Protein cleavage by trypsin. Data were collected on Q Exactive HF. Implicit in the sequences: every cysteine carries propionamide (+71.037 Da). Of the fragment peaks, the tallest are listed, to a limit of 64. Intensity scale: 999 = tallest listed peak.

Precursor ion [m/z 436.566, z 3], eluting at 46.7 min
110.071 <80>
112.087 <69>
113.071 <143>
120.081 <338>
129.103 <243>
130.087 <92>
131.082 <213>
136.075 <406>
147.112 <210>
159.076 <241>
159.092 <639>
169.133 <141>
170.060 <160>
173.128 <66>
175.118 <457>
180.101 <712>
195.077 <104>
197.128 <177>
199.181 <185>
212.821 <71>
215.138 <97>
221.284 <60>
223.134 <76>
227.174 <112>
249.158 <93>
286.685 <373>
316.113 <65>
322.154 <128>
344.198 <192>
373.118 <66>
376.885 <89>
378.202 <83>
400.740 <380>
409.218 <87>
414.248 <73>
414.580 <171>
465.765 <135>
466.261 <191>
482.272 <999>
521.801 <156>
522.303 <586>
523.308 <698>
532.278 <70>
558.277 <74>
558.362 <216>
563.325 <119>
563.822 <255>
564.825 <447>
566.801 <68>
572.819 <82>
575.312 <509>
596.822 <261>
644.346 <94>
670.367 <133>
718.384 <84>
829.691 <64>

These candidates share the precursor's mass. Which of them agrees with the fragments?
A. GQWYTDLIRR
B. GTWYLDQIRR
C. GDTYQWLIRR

Best fit: B
Number of matched b and y ions: 1 for A, 7 for B and 1 for C.

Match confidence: 0.99
Peaks accounted for: {"175.118": "y1", "286.685": "y4^2", "344.198": "y5^2", "400.740": "y6^2", "482.272": "y7^2", "575.312": "y8^2", "159.076": "b2", "670.367": "y5-NH3", "566.801": "y8-NH3^2", "131.082": "a2", "112.087": "immonium R-NH3", "136.075": "immonium Y", "159.092": "immonium W"}